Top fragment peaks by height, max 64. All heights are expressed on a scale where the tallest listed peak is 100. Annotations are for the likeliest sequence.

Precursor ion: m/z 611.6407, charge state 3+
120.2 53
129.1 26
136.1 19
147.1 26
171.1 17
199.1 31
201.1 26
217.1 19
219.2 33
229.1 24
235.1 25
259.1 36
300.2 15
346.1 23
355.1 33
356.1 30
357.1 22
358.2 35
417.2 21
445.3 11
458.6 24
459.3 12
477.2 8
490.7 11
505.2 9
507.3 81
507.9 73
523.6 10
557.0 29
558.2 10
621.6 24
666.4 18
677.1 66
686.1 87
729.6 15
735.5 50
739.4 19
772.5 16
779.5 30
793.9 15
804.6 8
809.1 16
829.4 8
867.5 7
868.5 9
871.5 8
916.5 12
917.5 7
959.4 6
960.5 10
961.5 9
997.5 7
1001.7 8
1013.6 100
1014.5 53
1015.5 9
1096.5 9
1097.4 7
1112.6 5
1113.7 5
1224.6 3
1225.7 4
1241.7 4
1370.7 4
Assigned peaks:
  147.1 y1
  666.4 y5
  779.5 y6
  916.5 y7
  458.6 y7(2+)
  1013.6 y8
  507.3 y8(2+)
  1112.6 y9
  557.0 y9(2+)
  1241.7 y10
  621.6 y10(2+)
  1370.7 y11
  686.1 y11(2+)
  735.5 y12(2+)
  490.7 y12(3+)
  809.1 y13(2+)
  217.1 b2
  129.1 y1-H2O
  1224.6 y10-NH3
  677.1 y11-H2O(2+)
  199.1 b2-H2O
  346.1 b3-H2O
  445.3 b4-H2O
  120.2 Imm-F
  136.1 Imm-Y
  1014.5 y8 iso1
Rank 1: ESFVEEVPHIEYVQK
Estimated probability: 98%
Precursor error: +0.6 ppm
Share of listed intensity explained: 57%
Backbone bonds with an ion: 10 of 14
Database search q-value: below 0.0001
From protein: Centrosome-associated protein ALMS1 (Alms1, Q8K4E0)
Taxon: Mus musculus
Precursor neutral mass: 1831.900 Da
Stretches of unproven order: E1-S2, E11-Q14

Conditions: This sample is of Mus musculus origin. Recorded for this sample: strain: TX1072 female embryonic stem cell line or derived clone; material: embryonic stem cell nuclear extract; extract: anti-FLAG immunoprecipitation, on-bead digest. For digestion, trypsin was used. Instrument: Orbitrap Fusion, HCD. MS2 resolution: low (0.5 m/z tolerance).